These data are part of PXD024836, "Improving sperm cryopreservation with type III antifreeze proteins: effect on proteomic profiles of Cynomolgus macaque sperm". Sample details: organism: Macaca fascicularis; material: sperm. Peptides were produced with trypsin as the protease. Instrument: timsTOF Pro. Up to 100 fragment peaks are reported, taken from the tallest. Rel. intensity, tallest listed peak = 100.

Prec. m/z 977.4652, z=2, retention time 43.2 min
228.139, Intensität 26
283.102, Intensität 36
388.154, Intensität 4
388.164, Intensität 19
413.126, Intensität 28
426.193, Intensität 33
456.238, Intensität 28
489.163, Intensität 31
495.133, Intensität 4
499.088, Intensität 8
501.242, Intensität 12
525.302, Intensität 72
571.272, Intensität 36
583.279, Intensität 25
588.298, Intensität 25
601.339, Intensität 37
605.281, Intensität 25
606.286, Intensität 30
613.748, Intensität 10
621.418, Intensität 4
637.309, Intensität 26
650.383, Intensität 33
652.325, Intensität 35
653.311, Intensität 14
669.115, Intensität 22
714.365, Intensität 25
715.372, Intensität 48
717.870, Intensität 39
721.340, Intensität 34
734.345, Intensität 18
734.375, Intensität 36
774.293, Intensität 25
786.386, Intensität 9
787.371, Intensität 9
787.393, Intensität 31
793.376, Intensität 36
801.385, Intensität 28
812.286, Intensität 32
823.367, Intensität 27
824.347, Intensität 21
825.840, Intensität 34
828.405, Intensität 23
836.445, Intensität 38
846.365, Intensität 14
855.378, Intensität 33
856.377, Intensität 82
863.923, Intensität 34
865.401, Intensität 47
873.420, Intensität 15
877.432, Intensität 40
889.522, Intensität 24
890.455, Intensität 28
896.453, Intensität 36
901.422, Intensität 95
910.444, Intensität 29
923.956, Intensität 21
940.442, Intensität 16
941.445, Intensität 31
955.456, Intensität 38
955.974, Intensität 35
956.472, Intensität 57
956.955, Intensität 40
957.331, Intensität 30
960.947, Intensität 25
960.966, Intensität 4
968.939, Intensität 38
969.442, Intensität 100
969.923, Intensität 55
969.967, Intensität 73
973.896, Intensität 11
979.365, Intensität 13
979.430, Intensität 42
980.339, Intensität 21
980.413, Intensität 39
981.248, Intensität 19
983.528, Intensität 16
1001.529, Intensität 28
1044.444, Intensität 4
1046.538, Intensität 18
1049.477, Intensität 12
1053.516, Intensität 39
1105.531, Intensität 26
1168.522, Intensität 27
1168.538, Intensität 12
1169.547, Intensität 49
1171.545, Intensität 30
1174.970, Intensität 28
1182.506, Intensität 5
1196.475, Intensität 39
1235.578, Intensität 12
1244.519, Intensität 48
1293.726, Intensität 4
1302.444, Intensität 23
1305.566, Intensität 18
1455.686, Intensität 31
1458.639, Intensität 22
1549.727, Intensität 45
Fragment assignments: y5 (605.281), y8 +STF (940.442), y9 +I (1053.516), y10 +D (1168.538), y14^2 (863.923), b3 +NLC[Carbamidomethyl] (388.164), b4 +L (501.242), b6 +NK[Carbamyl] (786.386), b7 +D (901.422), y6-18 (734.345), y13-17 (1549.727), y14-17^2 (855.378), a7 (873.420), p-17^2 (968.939)
Plausible peptides:
  NLC[Carbamidomethyl]LNK[Carbamyl]DISTFSQDQK (40%)
  other (60%)